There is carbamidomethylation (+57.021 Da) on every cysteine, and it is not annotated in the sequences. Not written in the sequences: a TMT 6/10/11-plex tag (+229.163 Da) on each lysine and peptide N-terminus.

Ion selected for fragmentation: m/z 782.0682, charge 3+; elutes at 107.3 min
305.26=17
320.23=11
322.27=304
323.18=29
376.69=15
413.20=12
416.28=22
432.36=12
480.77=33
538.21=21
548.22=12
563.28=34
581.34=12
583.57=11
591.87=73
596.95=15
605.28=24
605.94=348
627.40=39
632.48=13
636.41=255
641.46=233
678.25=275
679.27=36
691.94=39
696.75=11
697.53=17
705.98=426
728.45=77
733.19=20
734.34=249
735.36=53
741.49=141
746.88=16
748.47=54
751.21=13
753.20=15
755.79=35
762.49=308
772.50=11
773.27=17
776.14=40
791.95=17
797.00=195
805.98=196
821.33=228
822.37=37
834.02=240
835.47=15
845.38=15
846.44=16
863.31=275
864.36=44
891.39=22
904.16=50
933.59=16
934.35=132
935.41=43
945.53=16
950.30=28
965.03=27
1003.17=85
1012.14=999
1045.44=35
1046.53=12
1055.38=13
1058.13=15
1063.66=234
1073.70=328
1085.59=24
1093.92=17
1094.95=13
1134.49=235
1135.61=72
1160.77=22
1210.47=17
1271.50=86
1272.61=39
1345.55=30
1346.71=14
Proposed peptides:
- WFN[Deamidated]GQPIHAELSPVTDFR (confidence 0.99)
Mods: deamidation on N3
Elemental formula: C106[13C]4H159N26[15N]O30
Error: -1.0 ppm
Explained intensity: 84%
From protein: Splicing factor U2AF 35 kDa subunit (U2af1, Q9D883)
Precursor neutral mass: 2343.183 Da
Annotation:
  322.27 y2
  416.28 b1
  538.21 y4
  563.28 b2
  605.94 b8²⁺
  627.40 y11-H2O²⁺
  636.41 y11²⁺
  641.46 b9²⁺
  678.25 b3
  679.27 b3 iso1
  705.98 b10²⁺
  734.34 y6
  741.49 y13²⁺
  762.49 b11²⁺
  776.14 precursor-H2O³⁺
  797.00 b12-H2O²⁺ or y14-NH3²⁺
  821.33 y7
  822.37 y7 iso1
  834.02 y15²⁺
  863.31 b5
  864.36 b5 iso1
  891.39 y16²⁺
  904.16 b14²⁺
  934.35 y8
  935.41 y8 iso1
  965.03 y17²⁺
  1003.17 b16-H2O²⁺
  1012.14 b16²⁺
  1063.66 y9
  1073.70 b7
  1085.59 b17²⁺
  1134.49 y10
  1135.61 y10 iso1
  1271.50 y11
  1272.61 y11 iso1

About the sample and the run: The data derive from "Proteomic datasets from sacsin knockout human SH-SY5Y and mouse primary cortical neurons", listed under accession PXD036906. organism=Mus musculus. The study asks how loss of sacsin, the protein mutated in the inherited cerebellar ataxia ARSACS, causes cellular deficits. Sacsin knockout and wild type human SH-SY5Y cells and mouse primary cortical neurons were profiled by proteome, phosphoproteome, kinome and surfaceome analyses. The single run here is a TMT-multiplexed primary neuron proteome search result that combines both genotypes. Protease used: trypsin. MS/MS fragmentation: CID. Expect fragment mass errors of up to 0.5 m/z.